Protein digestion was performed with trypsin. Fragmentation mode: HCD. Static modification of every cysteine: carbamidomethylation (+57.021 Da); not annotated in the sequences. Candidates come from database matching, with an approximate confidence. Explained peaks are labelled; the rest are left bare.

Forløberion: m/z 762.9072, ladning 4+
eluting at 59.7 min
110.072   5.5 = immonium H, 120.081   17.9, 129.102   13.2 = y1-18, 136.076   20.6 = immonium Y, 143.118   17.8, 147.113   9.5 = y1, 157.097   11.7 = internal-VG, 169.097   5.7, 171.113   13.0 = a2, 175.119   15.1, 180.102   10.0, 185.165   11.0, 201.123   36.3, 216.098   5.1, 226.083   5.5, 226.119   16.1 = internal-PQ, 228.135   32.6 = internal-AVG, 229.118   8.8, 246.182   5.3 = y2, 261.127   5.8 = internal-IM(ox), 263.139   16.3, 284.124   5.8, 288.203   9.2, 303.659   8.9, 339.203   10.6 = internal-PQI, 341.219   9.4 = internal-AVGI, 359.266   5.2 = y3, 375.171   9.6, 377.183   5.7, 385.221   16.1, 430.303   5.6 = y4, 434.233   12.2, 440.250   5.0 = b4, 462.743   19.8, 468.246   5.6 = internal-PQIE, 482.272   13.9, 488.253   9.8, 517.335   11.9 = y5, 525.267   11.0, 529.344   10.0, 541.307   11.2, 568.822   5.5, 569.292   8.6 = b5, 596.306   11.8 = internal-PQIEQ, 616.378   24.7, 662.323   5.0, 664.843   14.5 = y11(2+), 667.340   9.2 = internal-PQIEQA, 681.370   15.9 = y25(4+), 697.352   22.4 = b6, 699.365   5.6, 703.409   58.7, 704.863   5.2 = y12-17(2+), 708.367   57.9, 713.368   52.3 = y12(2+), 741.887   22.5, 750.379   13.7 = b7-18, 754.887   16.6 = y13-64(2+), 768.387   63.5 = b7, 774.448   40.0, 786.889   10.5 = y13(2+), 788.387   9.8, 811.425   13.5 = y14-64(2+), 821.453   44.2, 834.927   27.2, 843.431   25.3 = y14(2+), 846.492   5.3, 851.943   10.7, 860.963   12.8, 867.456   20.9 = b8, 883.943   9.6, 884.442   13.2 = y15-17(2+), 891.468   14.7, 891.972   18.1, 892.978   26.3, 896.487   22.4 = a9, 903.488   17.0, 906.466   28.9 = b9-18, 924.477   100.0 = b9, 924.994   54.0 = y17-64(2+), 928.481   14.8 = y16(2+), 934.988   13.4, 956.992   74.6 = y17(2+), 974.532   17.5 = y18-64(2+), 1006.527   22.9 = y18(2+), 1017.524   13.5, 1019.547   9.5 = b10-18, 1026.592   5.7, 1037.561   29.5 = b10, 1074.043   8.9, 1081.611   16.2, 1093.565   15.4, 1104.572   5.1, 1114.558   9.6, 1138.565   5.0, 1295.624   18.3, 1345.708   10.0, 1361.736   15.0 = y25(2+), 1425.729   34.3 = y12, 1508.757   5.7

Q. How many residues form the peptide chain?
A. Number of residues: 28.

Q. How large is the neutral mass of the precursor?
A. Applying (m/z − 1.00728) × 4 yields 3047.600 Da.

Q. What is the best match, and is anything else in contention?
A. TPQIEQAVGIVGAVIM(ox)PHNM(ox)YLHSALVK
Conf.: 0.99